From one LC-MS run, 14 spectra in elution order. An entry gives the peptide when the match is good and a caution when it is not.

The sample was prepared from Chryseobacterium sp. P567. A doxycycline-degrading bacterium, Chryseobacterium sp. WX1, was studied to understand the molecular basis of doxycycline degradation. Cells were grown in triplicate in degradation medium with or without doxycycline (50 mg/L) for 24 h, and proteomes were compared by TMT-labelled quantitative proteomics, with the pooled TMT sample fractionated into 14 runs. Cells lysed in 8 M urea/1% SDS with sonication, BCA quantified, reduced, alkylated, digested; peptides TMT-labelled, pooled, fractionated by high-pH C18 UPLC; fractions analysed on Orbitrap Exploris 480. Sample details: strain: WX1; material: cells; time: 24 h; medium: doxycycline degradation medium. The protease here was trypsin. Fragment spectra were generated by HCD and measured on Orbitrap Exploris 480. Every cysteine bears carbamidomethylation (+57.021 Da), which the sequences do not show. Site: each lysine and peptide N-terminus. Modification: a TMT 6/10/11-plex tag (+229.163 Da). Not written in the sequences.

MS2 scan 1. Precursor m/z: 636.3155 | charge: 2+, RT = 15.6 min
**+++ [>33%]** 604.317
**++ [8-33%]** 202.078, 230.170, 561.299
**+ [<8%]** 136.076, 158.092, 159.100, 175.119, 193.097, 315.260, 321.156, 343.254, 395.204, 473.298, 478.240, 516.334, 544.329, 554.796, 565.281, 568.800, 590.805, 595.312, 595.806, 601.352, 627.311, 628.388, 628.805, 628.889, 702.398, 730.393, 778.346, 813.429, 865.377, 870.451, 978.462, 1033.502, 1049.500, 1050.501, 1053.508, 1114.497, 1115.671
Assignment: LSNGEM(+15.99)GYR
Match probability: 0.90
Precursor error: -1.1 ppm | Share of listed intensity explained: 68% | Measured neutral mass: 1270.616 Da | Order taken from the database: S2-N3, G7-Y8
What each peak is: y1 at 175.119, y3 at 395.204, b1 at 343.254, b3 at 544.329, b4 at 601.352, b5 at 730.393, y1-NH3 at 158.092, y2-NH3 at 321.156, y4-CH4SO at 478.240, y7-CH4SO at 778.346, y8-CH4SO at 865.377, b6-CH4SO at 813.429, b7-CH4SO at 870.451, a1 at 315.260, a3 at 516.334, a5 at 702.398, p-CH4SO^2 at 604.317, p-H2O^2 at 627.311, imm Y at 136.076, whole tag at 230.170

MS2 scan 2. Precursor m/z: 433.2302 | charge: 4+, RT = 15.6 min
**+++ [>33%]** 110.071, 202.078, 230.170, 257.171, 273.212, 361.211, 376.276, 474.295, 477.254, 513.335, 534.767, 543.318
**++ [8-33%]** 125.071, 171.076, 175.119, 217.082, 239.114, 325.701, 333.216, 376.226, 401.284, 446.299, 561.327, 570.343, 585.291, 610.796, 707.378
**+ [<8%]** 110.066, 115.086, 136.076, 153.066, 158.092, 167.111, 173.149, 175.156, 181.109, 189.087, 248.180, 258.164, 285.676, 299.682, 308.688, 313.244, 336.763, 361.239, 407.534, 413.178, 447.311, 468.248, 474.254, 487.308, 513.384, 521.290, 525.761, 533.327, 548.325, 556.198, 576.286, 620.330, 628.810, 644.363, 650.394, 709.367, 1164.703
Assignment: MLSTDSDTHHK
Match probability: 0.98
Precursor error: +2.7 ppm | Share of listed intensity explained: 72% | Measured neutral mass: 1728.892 Da | Order taken from the database: S6-D7
What each peak is: y1 at 376.276, y2 at 513.335, y2^2 at 257.171, y3 at 650.394, y3^2 at 325.701, y4^2 at 376.226, y6^2 at 477.254, y7^2 at 534.767, y8^2 at 585.291, y9^2 at 628.810, b1 at 361.211, b2 at 474.295, b3 at 561.327, y6-H2O^2 at 468.248, y7-H2O^2 at 525.761, y8-H2O^2 at 576.286, b3-H2O at 543.318, b4-H2O at 644.363, a1 at 333.216, a2 at 446.299, a3 at 533.327, internal ST-H2O at 171.076, internal ST at 189.087, internal TD at 217.082, internal TH at 239.114, imm H at 110.071, whole tag at 230.170

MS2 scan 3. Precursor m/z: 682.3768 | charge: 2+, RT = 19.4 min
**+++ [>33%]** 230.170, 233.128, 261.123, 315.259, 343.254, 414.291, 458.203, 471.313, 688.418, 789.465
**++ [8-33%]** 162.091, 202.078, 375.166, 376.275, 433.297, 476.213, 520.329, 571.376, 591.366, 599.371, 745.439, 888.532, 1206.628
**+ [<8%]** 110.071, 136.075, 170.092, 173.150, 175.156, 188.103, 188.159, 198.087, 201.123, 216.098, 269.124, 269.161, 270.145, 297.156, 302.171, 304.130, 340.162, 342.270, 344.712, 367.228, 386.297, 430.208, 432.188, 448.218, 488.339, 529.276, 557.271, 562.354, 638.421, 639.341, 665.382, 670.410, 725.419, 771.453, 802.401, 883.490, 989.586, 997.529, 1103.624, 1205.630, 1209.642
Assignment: HNSAYWK
Match probability: 0.65
Measured neutral mass: 1362.739 Da
What each peak is: y1 at 376.275, y2 at 562.354, y3 at 725.419, y5 at 883.490, y6 at 997.529, b1 at 367.228, b4 at 639.341, b5 at 802.401, imm H at 110.071, imm Y at 136.075, whole tag at 230.170

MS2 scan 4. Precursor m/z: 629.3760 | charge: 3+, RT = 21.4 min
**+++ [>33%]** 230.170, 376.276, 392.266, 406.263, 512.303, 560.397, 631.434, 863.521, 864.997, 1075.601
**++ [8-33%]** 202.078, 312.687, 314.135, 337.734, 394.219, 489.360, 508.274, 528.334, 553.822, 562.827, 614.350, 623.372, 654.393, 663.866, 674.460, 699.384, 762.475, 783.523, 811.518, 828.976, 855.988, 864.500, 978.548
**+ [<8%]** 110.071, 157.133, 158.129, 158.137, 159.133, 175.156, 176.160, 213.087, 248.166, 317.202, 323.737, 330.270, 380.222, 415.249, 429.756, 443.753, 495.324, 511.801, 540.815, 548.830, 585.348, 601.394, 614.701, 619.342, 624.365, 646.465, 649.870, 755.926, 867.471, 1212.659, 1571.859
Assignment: SKHPDTMAAIK
Match probability: 0.99
Precursor error: -0.1 ppm | Share of listed intensity explained: 63% | Measured neutral mass: 1885.106 Da | Order taken from the database: none
What each peak is: y1 at 376.276, y2 at 489.360, y3 at 560.397, y4 at 631.434, y5 at 762.475, y6 at 863.521, y7 at 978.548, y8 at 1075.601, y9 at 1212.659, b1 at 317.202, b2 at 674.460, b2^2 at 337.734, b3 at 811.518, b3^2 at 406.263, b5^2 at 512.303, b6^2 at 562.827, b8^2 at 663.866, b9^2 at 699.384, b10^2 at 755.926, b6-H2O^2 at 553.822, b7-H2O^2 at 619.342, a2 at 646.465, a3 at 783.523, p-H2O^3 at 623.372, internal PD at 213.087, internal PDT at 314.135, internal KH at 495.324, imm H at 110.071, whole tag at 230.170

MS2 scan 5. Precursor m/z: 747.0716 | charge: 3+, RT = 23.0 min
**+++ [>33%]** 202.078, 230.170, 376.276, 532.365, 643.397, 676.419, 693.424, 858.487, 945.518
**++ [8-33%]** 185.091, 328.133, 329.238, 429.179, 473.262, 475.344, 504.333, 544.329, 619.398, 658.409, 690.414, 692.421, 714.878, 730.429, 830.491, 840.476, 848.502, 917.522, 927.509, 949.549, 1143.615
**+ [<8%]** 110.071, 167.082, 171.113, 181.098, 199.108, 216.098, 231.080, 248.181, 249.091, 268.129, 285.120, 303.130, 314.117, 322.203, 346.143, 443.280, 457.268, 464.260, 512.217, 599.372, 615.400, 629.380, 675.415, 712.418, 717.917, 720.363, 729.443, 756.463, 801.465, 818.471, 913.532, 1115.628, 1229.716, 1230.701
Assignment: VNTVSQSPTM(+15.99)TTAGSGVK
Match probability: 0.99
Precursor error: -0.1 ppm | Share of listed intensity explained: 70% | Measured neutral mass: 2238.193 Da | Order taken from the database: P8-T9, T12-A13
What each peak is: y1 at 376.276, y2 at 475.344, y3 at 532.365, y4 at 619.398, y5 at 676.419, y7 at 848.502, y8 at 949.549, b1 at 329.238, b2 at 443.280, b3 at 544.329, b4 at 643.397, b5 at 730.429, b6 at 858.487, b7 at 945.518, b9 at 1143.615, y5-H2O at 658.409, y6-H2O at 729.443, y7-H2O at 830.491, b5-H2O at 712.418, b6-H2O at 840.476, b7-H2O at 927.509, a4 at 615.400, a7 at 917.522, a9 at 1115.628, internal SP-H2O at 167.082, internal PT-CO at 171.113, internal PT-H2O at 181.098, internal SP at 185.091, internal PT at 199.108, internal NT at 216.098, internal TM(+15.99)-H2O at 231.080, internal TM(+15.99) at 249.091, internal SQS-H2O at 285.120, internal SQS at 303.130, internal PTM(+15.99)-H2O at 328.133, internal PTM(+15.99) at 346.143, whole tag at 230.170

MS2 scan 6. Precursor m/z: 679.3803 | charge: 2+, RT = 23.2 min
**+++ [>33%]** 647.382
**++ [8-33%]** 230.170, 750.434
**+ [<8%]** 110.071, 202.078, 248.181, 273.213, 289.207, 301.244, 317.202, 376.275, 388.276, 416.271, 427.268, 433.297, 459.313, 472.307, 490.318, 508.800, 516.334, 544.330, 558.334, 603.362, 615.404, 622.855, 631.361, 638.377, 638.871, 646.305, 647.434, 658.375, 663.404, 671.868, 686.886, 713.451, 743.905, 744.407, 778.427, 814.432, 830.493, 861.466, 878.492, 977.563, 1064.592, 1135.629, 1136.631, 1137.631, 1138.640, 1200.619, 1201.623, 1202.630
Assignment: SVQSFM(+15.99)GK
Match probability: 0.95
Precursor error: -1.2 ppm | Share of listed intensity explained: 70% | Measured neutral mass: 1356.746 Da | Order taken from the database: none
What each peak is: y1 at 376.275, y2 at 433.297, y5 at 814.432, b1 at 317.202, b2 at 416.271, b3 at 544.330, b4 at 631.361, b5 at 778.427, y4-CH4SO at 663.404, y6-CH4SO at 878.492, y7-CH4SO at 977.563, b6-CH4SO at 861.466, a1 at 289.207, a2 at 388.276, a3 at 516.334, a4 at 603.362, a5 at 750.434, p-CH4SO^2 at 647.382, whole tag at 230.170

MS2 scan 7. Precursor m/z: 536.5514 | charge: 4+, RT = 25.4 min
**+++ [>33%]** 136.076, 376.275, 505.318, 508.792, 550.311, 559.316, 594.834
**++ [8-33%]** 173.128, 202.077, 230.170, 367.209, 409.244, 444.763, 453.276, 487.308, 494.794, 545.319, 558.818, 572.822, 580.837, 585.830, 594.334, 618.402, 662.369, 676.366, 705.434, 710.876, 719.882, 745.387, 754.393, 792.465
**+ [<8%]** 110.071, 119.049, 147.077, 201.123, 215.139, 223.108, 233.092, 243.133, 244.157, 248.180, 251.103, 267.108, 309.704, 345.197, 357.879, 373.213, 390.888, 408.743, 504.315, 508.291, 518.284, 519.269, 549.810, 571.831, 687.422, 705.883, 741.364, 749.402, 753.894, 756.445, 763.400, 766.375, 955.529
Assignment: DKDAQTAYSSLEK
Match probability: 0.99
Precursor error: -0.6 ppm | Share of listed intensity explained: 79% | Measured neutral mass: 2142.176 Da | Order taken from the database: K2-D3
What each peak is: y1 at 376.275, y2 at 505.318, y3 at 618.402, y3^2 at 309.704, y4 at 705.434, y5 at 792.465, y6 at 955.529, b1 at 345.197, b3^2 at 409.244, b4^2 at 444.763, b5^2 at 508.792, b6^2 at 559.316, b7^2 at 594.834, b8^2 at 676.366, b9^2 at 719.882, b10^2 at 763.400, y2-H2O at 487.308, y2-H2O^2 at 244.157, y4-H2O at 687.422, b6-H2O^2 at 550.311, b7-H2O^2 at 585.830, b9-H2O^2 at 710.876, b10-H2O^2 at 754.393, internal SL-CO at 173.128, internal SL at 201.123, internal LE-CO at 215.139, internal YS-CO at 223.108, internal YS-H2O at 233.092, internal LE at 243.133, internal YS at 251.103, imm Y at 136.076, whole tag at 230.170

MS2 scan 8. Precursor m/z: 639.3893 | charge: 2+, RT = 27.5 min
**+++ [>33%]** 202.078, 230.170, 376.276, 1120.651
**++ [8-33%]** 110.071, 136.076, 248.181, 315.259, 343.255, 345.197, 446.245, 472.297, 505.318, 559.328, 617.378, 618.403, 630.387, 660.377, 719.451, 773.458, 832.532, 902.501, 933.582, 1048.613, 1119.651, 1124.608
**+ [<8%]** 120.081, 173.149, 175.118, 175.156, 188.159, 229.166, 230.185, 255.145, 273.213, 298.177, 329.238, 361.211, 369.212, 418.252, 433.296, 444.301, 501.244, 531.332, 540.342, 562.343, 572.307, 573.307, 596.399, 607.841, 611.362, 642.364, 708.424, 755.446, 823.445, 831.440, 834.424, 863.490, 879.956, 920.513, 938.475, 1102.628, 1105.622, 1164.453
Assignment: DTLTIEK
Match probability: 0.60
Other contenders: DTITLEK (0.30)
Measured neutral mass: 1276.764 Da
What each peak is (first sequence): y1 at 376.276, y2 at 505.318, y3 at 618.403, y4 at 719.451, y5 at 832.532, y6 at 933.582, b1 at 345.197, b2 at 446.245, b3 at 559.328, b4 at 660.377, b5 at 773.458, b6 at 902.501, b4-H2O at 642.364, b5-H2O at 755.446, a2 at 418.252, a3 at 531.332, p-H2O^2 at 630.387, whole tag at 230.170

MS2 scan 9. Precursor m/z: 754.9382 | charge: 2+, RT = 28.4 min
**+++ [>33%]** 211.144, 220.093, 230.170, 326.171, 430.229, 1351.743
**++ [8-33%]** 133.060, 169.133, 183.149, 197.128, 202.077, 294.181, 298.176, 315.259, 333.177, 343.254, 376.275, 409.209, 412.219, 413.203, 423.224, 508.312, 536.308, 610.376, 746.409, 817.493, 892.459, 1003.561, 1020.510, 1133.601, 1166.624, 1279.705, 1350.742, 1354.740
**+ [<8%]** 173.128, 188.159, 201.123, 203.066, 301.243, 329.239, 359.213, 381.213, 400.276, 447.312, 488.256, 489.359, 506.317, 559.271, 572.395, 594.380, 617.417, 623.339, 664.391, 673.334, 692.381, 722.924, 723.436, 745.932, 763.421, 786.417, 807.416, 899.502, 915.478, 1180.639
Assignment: IYGEAEQIK
Match probability: 0.90
Precursor error: -2.2 ppm | Share of listed intensity explained: 25% | Measured neutral mass: 1507.862 Da | Order taken from the database: G3-E4
What each peak is: y1 at 376.275, y2 at 489.359, y3 at 617.417, y5 at 817.493, y7 at 1003.561, y8 at 1166.624, b1 at 343.254, b2 at 506.317, b4 at 692.381, b5 at 763.421, b6 at 892.459, b7 at 1020.510, b8 at 1133.601, a1 at 315.259, p-H2O^2 at 745.932, whole tag at 230.170

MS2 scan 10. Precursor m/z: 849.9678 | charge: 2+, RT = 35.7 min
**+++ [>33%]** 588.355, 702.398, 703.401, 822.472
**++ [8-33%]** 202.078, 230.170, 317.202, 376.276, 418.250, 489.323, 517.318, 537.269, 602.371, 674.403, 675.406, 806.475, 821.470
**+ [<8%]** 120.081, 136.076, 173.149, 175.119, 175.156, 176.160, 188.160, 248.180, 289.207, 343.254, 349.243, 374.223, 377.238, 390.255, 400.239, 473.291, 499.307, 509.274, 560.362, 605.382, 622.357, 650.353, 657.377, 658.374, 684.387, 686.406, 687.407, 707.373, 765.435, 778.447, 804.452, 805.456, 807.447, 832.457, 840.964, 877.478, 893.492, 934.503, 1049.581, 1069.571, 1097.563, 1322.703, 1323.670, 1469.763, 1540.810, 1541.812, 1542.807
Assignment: FCIGVAGYPEK
Match probability: 0.98
Precursor error: -0.4 ppm | Share of listed intensity explained: 23% | Measured neutral mass: 1697.921 Da | Order taken from the database: P9-E10
What each peak is: y1 at 376.276, y3 at 602.371, y4 at 765.435, y6 at 893.492, y8 at 1049.581, y10 at 1322.703, b1 at 377.238, b2 at 537.269, b3 at 650.353, b4 at 707.373, b6 at 877.478, b7 at 934.503, b8 at 1097.563, b10 at 1323.670, y5-H2O at 804.452, a1 at 349.243, a2 at 509.274, a3 at 622.357, a8 at 1069.571, p-H2O^2 at 840.964, imm F at 120.081, imm Y at 136.076, whole tag at 230.170

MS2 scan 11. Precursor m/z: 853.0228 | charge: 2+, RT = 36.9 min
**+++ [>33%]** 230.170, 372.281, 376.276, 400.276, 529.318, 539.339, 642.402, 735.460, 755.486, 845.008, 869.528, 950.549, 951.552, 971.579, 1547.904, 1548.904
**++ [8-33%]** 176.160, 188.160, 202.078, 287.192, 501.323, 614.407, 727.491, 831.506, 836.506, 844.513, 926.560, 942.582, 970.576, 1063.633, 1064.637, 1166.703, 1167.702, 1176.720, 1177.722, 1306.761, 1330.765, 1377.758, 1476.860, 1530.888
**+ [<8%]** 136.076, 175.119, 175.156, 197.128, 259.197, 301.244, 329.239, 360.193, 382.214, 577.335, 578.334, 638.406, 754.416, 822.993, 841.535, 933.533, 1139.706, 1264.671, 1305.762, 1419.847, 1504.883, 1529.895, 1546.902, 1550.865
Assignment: GIELINTPVYK
Match probability: 0.90
Precursor error: +4.9 ppm | Share of listed intensity explained: 69% | Measured neutral mass: 1704.031 Da | Order taken from the database: none
What each peak is: y1 at 376.276, y2 at 539.339, y3 at 638.406, y4 at 735.460, y5 at 836.506, y6 at 950.549, y7 at 1063.633, y8 at 1176.720, y9 at 1305.762, b1 at 287.192, b2 at 400.276, b3 at 529.318, b4 at 642.402, b5 at 755.486, b6 at 869.528, b7 at 970.576, b9 at 1166.703, a1 at 259.197, a2 at 372.281, a3 at 501.323, a4 at 614.407, a5 at 727.491, a6 at 841.535, a7 at 942.582, p-NH3^2 at 844.513, internal PV at 197.128, internal PVY at 360.193, imm Y at 136.076, whole tag at 230.170, p-NH3^2+i at 845.008, b7+i at 971.579

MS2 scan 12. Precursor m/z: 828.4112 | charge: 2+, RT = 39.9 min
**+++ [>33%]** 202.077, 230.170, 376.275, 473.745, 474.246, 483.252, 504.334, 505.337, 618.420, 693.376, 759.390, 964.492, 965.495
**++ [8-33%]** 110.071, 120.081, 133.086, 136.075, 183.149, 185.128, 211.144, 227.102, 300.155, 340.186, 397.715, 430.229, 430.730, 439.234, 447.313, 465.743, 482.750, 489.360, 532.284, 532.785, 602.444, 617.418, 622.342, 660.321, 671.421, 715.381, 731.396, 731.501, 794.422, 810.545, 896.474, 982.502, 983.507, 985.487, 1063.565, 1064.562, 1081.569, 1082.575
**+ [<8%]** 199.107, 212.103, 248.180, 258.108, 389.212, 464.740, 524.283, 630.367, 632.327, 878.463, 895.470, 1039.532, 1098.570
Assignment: unassigned
Measured neutral mass: 1654.808 Da

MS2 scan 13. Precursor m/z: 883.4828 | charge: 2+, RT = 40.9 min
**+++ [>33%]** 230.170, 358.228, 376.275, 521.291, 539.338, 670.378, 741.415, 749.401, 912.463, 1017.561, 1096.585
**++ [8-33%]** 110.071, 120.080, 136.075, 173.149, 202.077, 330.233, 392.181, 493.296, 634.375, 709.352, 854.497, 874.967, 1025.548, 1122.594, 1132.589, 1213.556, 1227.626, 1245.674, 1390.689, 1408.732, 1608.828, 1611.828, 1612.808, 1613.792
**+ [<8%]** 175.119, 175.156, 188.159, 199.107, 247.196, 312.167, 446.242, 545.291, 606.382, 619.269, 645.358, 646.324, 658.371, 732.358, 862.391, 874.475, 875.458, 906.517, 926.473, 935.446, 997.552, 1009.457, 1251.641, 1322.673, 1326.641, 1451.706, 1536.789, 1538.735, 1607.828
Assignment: QYIDYLAMYK
Match probability: 0.99
Precursor error: -0.9 ppm | Share of listed intensity explained: 73% | Measured neutral mass: 1764.951 Da | Order taken from the database: none
What each peak is: y1 at 376.275, y2 at 539.338, y3 at 670.378, y4 at 741.415, y5 at 854.497, y6 at 1017.561, y7 at 1132.589, y8 at 1245.674, y9 at 1408.732, b1 at 358.228, b2 at 521.291, b3 at 634.375, b4 at 749.401, b5 at 912.463, b6 at 1025.548, b7 at 1096.585, b8 at 1227.626, b9 at 1390.689, a1 at 330.233, a2 at 493.296, a3 at 606.382, a6 at 997.552, p-H2O^2 at 874.475, p-NH3^2 at 874.967, internal YID at 392.181, imm Y at 136.075, whole tag at 230.170

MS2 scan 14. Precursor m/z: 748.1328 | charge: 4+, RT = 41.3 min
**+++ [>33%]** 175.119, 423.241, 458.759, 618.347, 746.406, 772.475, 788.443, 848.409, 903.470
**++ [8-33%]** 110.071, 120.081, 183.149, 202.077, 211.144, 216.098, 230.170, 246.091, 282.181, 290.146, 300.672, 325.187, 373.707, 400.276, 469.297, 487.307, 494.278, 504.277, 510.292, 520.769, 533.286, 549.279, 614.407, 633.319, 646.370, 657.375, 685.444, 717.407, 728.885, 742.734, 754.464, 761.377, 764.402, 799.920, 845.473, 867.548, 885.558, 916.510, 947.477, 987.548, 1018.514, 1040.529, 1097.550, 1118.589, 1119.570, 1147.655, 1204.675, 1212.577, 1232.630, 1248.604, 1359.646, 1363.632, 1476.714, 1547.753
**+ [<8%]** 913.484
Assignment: AVSMQVAAMNPIALDETAVSQETIDR
Match probability: 0.99
Precursor error: -2.6 ppm | Share of listed intensity explained: 51% | Measured neutral mass: 2988.502 Da | Order taken from the database: A1-V2, P11-I12, T23-I24
What each peak is: y1 at 175.119, y2 at 290.146, y4 at 504.277, y5 at 633.319, y6 at 761.377, y7 at 848.409, y8 at 947.477, y9 at 1018.514, y10 at 1119.570, y11 at 1248.604, y12 at 1363.632, y13 at 1476.714, y14 at 1547.753, b2 at 400.276, b3 at 487.307, b4 at 618.347, b5 at 746.406, b6 at 845.473, b7 at 916.510, b8 at 987.548, b9 at 1118.589, b10 at 1232.630, b3-H2O at 469.297, internal PI-CO at 183.149, internal PI at 211.144, internal SQ at 216.098, internal MN at 246.091, internal PIA at 282.181, internal NPI at 325.187, internal PIALD at 510.292, whole tag at 230.170